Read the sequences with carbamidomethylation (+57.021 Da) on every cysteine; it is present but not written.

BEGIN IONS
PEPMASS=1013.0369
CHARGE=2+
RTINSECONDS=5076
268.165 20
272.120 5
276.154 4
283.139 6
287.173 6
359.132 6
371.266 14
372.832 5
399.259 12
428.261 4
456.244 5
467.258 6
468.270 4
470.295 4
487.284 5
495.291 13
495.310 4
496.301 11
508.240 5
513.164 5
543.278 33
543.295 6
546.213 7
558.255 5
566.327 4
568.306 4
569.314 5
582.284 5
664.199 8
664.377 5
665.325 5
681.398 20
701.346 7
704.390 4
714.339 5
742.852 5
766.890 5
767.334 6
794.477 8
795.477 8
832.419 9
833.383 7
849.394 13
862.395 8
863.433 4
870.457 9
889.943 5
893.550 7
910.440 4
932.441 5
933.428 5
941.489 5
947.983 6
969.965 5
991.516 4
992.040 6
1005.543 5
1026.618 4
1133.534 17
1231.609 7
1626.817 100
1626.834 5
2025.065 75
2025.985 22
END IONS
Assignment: VSVIPNALVAENFQPDPSK
P(correct): 0.90
Other candidates: nothing close
Mods: none; Precursor mass error: +0.7 ppm; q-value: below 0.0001; Protein match: Phosphatidylinositol N-acetylglucosaminyltransferase gpi3 subunit (gpi3, P87172); Taxon: Schizosaccharomyces pombe; Precursor neutral mass: 2024.059 Da; Residues the ladder does not order: V1-V3, P5-A7, A10-E11, N12-Q14, P15-K19
Labelled peaks:
543.28 y5
932.44 y8
1231.61 y11
1626.82 y15
870.46 y16++
399.26 b4
681.40 b7
794.48 b8
893.55 b9
558.26 y10-NH3++
268.17 b3-H2O
664.38 b7-NH3
371.27 a4
2025.07 parent
283.14 PNA internal
495.29 PNALV internal
566.33 PNALVA internal
795.48 b8 isotope

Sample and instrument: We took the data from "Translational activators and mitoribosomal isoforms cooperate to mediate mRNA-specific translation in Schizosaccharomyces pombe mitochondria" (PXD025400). Sampled organism(s): Schizosaccharomyces pombe 927. Recorded for this sample: material: mitochondria; extract: anti-cMyc immunoprecipitate. The digestion used trypsin. The mass spectrometer used for acquisition was timsTOF Pro.